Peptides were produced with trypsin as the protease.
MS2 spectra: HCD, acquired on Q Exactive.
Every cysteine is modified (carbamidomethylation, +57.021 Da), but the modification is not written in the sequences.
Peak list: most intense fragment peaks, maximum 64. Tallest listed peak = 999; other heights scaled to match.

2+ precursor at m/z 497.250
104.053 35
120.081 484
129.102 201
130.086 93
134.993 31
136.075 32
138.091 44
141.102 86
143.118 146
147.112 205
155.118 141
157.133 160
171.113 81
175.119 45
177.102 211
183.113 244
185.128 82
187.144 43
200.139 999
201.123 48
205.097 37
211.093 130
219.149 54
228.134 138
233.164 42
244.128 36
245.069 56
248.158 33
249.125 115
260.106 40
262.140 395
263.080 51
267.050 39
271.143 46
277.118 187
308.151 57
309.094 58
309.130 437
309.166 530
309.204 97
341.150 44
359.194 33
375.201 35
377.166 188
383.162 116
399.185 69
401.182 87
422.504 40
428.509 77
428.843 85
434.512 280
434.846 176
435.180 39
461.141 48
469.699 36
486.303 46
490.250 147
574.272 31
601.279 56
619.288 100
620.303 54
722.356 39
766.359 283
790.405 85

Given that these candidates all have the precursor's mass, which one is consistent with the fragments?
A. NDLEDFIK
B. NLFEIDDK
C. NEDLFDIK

B, that is, NLFEIDDK. How many b and y ions match? 1 for A, 8 for B and 1 for C.

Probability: 90%
Assignments: immonium F at 120.081; y1-H2O at 129.102; y1-NH3 at 130.086; y1 at 147.112; a2 at 200.139; b2 at 228.134; y2-H2O at 244.128; y2 at 262.140; b3 at 375.201; y3 at 377.166; y4 at 490.250; y5-H2O at 601.279; y5 at 619.288; y6 at 766.359